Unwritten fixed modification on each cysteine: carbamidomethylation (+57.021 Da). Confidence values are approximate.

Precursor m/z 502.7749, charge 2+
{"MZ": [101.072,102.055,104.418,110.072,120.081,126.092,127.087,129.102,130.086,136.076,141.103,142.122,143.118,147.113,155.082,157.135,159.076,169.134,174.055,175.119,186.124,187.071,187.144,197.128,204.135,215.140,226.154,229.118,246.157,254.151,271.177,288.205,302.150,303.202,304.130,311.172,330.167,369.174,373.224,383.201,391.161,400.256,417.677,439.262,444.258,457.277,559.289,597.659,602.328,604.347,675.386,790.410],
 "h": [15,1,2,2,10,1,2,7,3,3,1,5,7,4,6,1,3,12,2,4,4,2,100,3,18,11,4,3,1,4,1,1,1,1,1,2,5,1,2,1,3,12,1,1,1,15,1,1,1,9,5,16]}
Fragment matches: {"147.113": "y1 +K", "204.135": "y2 +G", "303.202": "y3 +V", "400.256": "y4 +P", "457.277": "y5 +G", "604.347": "y6 +F", "675.386": "y7 +A", "790.410": "y8 +D", "215.140": "b2 +TL", "330.167": "b3 +D", "129.102": "y1-18", "130.086": "y1-17", "186.124": "y2-18", "197.128": "b2-18", "187.144": "a2", "127.087": "internal GP-28", "155.082": "internal GP", "159.076": "internal DA-28", "187.071": "internal DA", "229.118": "internal LD", "254.151": "internal GPV", "302.150": "internal FGP", "311.172": "internal GPVG", "391.161": "internal DAFG", "120.081": "F immonium"}
Likeliest peptide: TLDAFGPVGK, probability 99%
Theoretical neutral mass: 1003.5338 Da; Explained intensity: 76%; Backbone bonds with an ion: 8 of 9; Order not shown by the fragments: T1-L2

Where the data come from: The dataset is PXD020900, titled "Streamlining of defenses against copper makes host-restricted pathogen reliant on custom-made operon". Sample species: Bordetella bronchiseptica. The study examines how Bordetella species cope with copper excess. Bacteria grown in Stainer-Scholte medium with or without 2 mM CuSO4 were analysed by shotgun proteomics of soluble and insoluble fractions to find copper-induced proteins. Experimental condition: material: cells; medium: Stainer-Scholte medium. The proteins underwent trypsin digestion. Instrument: Q Exactive.